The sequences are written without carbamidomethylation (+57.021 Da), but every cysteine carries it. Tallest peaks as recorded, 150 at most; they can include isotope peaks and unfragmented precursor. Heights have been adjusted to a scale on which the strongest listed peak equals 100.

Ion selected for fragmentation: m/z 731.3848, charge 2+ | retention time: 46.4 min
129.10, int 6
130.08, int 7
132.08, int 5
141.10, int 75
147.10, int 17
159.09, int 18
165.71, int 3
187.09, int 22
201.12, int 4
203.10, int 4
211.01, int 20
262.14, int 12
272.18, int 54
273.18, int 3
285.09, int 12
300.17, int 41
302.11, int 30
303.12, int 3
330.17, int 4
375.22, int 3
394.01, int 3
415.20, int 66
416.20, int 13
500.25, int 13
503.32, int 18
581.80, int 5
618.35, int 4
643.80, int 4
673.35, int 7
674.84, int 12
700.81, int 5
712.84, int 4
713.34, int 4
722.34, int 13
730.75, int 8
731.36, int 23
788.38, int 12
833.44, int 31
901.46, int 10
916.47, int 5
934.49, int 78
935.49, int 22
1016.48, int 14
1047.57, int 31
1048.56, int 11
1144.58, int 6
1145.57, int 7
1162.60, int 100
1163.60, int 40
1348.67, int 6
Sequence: LWDITTNDKLDK (almost certain)
Modifications: none
Theoretical neutral mass: 1460.7511 Da
Bonds covered: 9 of 11
Protein: Phosphoribosylaminoimidazole-succinocarboxamide synthase (purC, Q57DR3)
Organism: Brucella abortus
Precursor neutral mass: 1460.755 Da
Assignments:
  129.10 y1-H2O
  159.09 imm(W)
  203.10 internal TT
  262.14 y2
  272.18 a2
  273.18 a2+i
  300.17 b2
  302.11 internal WD
  303.12 internal WD+i
  330.17 internal DIT
  375.22 y3
  415.20 b3
  416.20 b3+i
  503.32 y4
  581.80 y10²⁺
  618.35 y5
  674.84 y11²⁺
  833.44 y7
  916.47 y8-H2O
  934.49 y8
  935.49 y8+i
  1047.57 y9
  1144.58 y10-H2O
  1145.57 y10-NH3
  1162.60 y10
  1163.60 y10+i
  1348.67 y11

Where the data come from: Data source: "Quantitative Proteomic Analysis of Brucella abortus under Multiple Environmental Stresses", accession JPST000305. Biological source: Brucella abortus. Proteolysis was carried out with trypsin. Acquisition instrument: Q Exactive.